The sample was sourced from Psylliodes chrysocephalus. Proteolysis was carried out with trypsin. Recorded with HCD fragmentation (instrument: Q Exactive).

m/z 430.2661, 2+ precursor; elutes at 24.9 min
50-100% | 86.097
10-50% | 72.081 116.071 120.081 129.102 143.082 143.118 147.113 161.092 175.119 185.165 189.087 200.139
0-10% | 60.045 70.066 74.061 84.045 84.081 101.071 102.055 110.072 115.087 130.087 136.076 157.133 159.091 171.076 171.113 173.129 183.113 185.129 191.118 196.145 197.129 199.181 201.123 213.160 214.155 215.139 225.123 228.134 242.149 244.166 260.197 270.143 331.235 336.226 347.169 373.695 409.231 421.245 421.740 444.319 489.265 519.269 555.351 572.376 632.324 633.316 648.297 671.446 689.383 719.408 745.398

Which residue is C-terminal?
That is lysine (K).

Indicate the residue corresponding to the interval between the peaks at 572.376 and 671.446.
That is a gap of 99.070, so it matches valine (V) (residue mass 99.068).

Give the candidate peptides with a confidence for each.
1. STVQLAIK: 0.98

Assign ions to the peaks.
a1+ at 60.045 | V immonium at 72.081 | T immonium at 74.061 | Q-NH3 immonium at 84.045 | K-NH3 immonium at 84.081 | L/I immonium at 86.097 | Q immonium at 101.071 | y1-H2O+ at 129.102 | y1-NH3+ at 130.087 | y1+ at 147.113 | internal LA-CO at 157.133 | a2+ at 161.092 | b2-H2O+ at 171.076 | internal TV-CO at 173.129 | internal TV-H2O at 183.113 | internal LA at 185.129 | b2+ at 189.087 | internal VQ-CO at 200.139 | internal TV at 201.123 | internal QL-CO at 214.155 | internal VQ at 228.134 | internal QL at 242.149 | y2+ at 260.197 | b3-H2O+ at 270.143 | y3+ at 331.235 | y6++ at 336.226 | y4+ at 444.319 | y5-NH3+ at 555.351 | y5+ at 572.376 | y6+ at 671.446